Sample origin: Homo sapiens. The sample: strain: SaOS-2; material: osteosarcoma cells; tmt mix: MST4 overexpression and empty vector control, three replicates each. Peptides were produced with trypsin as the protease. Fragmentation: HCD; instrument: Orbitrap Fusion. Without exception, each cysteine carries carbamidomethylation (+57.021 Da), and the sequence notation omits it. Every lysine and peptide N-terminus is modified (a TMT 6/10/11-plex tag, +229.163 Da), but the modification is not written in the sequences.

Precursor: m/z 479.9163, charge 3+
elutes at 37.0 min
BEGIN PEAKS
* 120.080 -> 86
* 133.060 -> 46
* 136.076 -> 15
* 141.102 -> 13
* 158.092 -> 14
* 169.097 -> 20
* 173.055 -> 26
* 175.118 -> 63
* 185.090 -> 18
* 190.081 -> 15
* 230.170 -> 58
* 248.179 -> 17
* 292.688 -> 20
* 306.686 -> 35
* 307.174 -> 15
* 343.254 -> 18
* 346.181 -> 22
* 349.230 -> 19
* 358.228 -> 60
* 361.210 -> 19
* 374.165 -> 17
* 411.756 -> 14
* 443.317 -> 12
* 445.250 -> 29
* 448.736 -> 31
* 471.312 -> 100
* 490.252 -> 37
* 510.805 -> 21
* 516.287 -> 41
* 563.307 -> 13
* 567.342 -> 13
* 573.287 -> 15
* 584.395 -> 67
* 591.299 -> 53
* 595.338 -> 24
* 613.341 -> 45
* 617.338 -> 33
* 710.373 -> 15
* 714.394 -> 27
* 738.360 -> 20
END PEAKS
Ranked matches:
* METFSPAVGNR	99%
Chemical formula: C59[13C]4H101N16[15N]O19S | Mass error: -1.0 ppm | Cleavages seen: 9 of 10 | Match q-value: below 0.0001 | Precursor neutral mass: 1436.727 Da | Residues whose order the peaks leave open: G9-N10
Ions assigned:
BEGIN PEAKS
* 120.080 -> 86 (imm. F)
* 133.060 -> 46 (?)
* 136.076 -> 15 (?)
* 141.102 -> 13 (?)
* 158.092 -> 14 (y1-NH3)
* 169.097 -> 20 (?)
* 173.055 -> 26 (?)
* 175.118 -> 63 (y1)
* 185.090 -> 18 (?)
* 190.081 -> 15 (?)
* 230.170 -> 58 (cleaved tag)
* 248.179 -> 17 (?)
* 292.688 -> 20 (?)
* 306.686 -> 35 (?)
* 307.174 -> 15 (y6 2+)
* 343.254 -> 18 (?)
* 346.181 -> 22 (y3)
* 349.230 -> 19 (?)
* 358.228 -> 60 (?)
* 361.210 -> 19 (b1)
* 374.165 -> 17 (?)
* 411.756 -> 14 (?)
* 443.317 -> 12 (?)
* 445.250 -> 29 (y4)
* 448.736 -> 31 (?)
* 471.312 -> 100 (?)
* 490.252 -> 37 (b2)
* 510.805 -> 21 (?)
* 516.287 -> 41 (y5)
* 563.307 -> 13 (a3)
* 567.342 -> 13 (?)
* 573.287 -> 15 (b3-H2O)
* 584.395 -> 67 (?)
* 591.299 -> 53 (b3)
* 595.338 -> 24 (?)
* 613.341 -> 45 (y6)
* 617.338 -> 33 (?)
* 710.373 -> 15 (a4)
* 714.394 -> 27 (?)
* 738.360 -> 20 (b4)
END PEAKS